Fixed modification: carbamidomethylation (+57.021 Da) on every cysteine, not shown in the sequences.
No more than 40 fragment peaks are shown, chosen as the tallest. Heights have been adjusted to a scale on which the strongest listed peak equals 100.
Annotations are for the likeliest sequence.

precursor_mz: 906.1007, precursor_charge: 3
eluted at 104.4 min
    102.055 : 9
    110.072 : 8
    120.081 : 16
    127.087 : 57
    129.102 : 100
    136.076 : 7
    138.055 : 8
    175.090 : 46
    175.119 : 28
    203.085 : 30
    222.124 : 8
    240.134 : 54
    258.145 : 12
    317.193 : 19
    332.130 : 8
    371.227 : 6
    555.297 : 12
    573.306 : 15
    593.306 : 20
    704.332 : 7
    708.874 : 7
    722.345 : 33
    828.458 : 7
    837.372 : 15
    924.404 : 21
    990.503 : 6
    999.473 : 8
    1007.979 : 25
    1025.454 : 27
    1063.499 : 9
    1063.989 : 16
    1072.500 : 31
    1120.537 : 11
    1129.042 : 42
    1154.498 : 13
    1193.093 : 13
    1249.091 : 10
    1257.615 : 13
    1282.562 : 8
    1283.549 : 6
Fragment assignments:
* 102.06 = imm E
* 120.08 = imm F
* 175.09 = a2
* 175.12 = y1
* 203.09 = b2
* 240.13 = internal EK-H2O
* 258.15 = internal EK
* 317.19 = y3
* 332.13 = b3
* 371.23 = internal EKL
* 555.30 = b5-H2O
* 573.31 = b5
* 593.31 = y5
* 704.33 = y6-H2O
* 708.87 = b12-H2O^2+
* 722.35 = y6
* 837.37 = y7
* 924.40 = y8
* 999.47 = y17-NH3^2+
* 1007.98 = y17^2+
* 1025.45 = y9
* 1063.50 = y18-H2O^2+
* 1063.99 = y18-NH3^2+
* 1072.50 = y18^2+
* 1120.54 = y19-NH3^2+
* 1129.04 = y19^2+
* 1154.50 = y10
* 1193.09 = y20^2+
* 1249.09 = y21-NH3^2+
* 1257.62 = y21^2+
* 1282.56 = y11
Likeliest peptide: AMEKLESVRDKFQETSDEFEAAR
Confidence in the match: confident, 99%
Modifications: none; Formula: C115H182N32O42S; Monoisotopic mass: 2715.2810 Da; Precursor error: -0.3 ppm; Backbone bonds with an ion: 14 of 22; Protein: Structural maintenance of chromosomes protein 1A (SMC1A, Q14683); Organism: Homo sapiens

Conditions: Organism of origin: Homo sapiens. Recorded for this sample: material: peripheral blood mononuclear cells; treatment: untreated control; extract: nuclear proteins; method: Q Exactive LC-MS/MS. The protease used was trypsin. Fragment ions were generated by HCD.